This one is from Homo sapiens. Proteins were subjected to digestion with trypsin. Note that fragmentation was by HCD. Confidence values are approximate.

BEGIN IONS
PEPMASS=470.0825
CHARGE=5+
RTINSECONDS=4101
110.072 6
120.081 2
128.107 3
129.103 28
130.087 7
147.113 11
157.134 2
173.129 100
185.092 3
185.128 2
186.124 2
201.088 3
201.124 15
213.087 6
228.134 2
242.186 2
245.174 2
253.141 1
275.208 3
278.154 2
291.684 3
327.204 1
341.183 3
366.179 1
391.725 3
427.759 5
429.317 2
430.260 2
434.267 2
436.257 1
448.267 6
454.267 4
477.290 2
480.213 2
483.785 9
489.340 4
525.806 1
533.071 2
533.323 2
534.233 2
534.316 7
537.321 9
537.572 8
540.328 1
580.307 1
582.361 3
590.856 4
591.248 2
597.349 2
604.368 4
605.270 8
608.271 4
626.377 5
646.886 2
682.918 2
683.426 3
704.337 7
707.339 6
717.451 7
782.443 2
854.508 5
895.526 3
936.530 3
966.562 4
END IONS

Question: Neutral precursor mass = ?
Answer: 2345.376 Da, obtained as 5 × (m/z − 1.00728).

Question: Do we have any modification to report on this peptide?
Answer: No, nothing to report.

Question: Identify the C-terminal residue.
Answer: Residue: lysine (K).

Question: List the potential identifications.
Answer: SLPDKLKAEIAINVHLDTLKK [high]

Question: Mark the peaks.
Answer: 110.072 [immonium H]; 129.103 [y1-H2O]; 130.087 [y1-NH3]; 147.113 [y1]; 157.134 [int(IA-CO)]; 173.129 [a2]; 185.092 [int(PD-CO)]; 185.128 [int(IA)]; 201.088 [int(AE)]; 201.124 [b2]; 213.087 [int(PD)]; 228.134 [int(IN)]; 242.186 [int(KL)]; 245.174 [y4²⁺]; 275.208 [y2]; 327.204 [int(INV)]; 341.183 [int(PDK)]; 366.179 [int(HLD)]; 427.759 [y7²⁺]; 454.267 [int(LPDK)]; 477.290 [y8²⁺]; 489.340 [y4]; 525.806 [y9-NH3²⁺]; 534.316 [y9²⁺]; 582.361 [int(PDKLK)]; 590.856 [y10²⁺]; 604.368 [y5]; 626.377 [y11²⁺]; 682.918 [y12²⁺]; 717.451 [y6]; 854.508 [y7]

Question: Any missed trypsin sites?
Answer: The count is 3, after K5, K7 and K20.

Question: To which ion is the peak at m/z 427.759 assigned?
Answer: The ion observed at m/z 427.759 is y7²⁺. It represents the last 7 residues (HLDTLKK), charge 2+.

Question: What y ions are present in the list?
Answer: y1, y2, y4, y5, y6, y7, y8, y9, y10, y11 and y12.

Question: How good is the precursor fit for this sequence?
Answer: We calculate m/z 470.0809, so the error is +3.4 ppm.